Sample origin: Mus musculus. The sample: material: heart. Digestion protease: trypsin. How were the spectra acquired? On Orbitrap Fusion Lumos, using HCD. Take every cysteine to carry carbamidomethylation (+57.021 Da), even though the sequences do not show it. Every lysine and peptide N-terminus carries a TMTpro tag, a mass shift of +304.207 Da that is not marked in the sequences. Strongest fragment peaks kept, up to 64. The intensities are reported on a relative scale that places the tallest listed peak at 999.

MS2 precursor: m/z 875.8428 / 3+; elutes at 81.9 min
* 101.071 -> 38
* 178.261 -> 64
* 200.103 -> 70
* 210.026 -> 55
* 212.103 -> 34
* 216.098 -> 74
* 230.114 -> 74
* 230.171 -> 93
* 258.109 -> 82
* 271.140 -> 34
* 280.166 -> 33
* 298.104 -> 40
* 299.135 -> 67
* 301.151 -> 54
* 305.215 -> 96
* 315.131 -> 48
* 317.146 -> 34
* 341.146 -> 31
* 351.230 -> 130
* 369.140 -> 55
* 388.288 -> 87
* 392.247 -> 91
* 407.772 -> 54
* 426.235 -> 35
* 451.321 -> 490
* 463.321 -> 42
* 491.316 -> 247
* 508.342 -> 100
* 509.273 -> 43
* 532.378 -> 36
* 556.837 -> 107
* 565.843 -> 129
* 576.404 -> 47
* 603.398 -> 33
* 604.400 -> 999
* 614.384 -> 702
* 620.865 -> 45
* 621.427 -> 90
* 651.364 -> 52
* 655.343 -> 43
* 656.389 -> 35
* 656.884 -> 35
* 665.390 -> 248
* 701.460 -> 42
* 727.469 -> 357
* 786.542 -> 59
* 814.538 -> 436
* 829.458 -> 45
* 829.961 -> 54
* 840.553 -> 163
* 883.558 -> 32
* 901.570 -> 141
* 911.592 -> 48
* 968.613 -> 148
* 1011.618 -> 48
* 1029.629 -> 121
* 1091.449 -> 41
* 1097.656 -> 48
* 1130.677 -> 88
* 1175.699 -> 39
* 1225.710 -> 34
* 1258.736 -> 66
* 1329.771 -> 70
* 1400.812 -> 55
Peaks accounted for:
451.321,y1 +K
614.384,y2 +Y
727.469,y3 +L
840.553,y4 +L
911.592,y5 +A
968.613,y6 +G
1097.656,y7 +E
1225.710,y8 +Q
392.247,b1 +S
491.316,b2 +V
604.400,b3 +L
701.460,b4 +P
814.538,b5 +I
901.570,b6 +S
1029.629,b7 +Q
1130.677,b8 +T
1258.736,b9 +Q
1329.771,b10 +A
1400.812,b11 +A
883.558,b6-H2O
1011.618,b7-H2O
463.321,a2
576.404,a3
786.542,a5
200.103,internal QA
212.103,internal QT-H2O
216.098,internal SQ
230.114,internal QT
258.109,internal QE
271.140,internal QAA
299.135,internal SQT-H2O
301.151,internal TQA
315.131,internal QEG
317.146,internal SQT
426.235,internal PISQ
655.343,internal PISQTQ
101.071,Imm-Q
305.215,cleaved tag
Best hit: SVLPISQTQAAQEGALLYK (confidence 99%)
Modifications: only the fixed ones
Calculated monoisotopic mass: 2624.5034 Da
Cleavages seen: 18 of 18
Observed mass: 2624.507 Da
Stretches of unproven order: none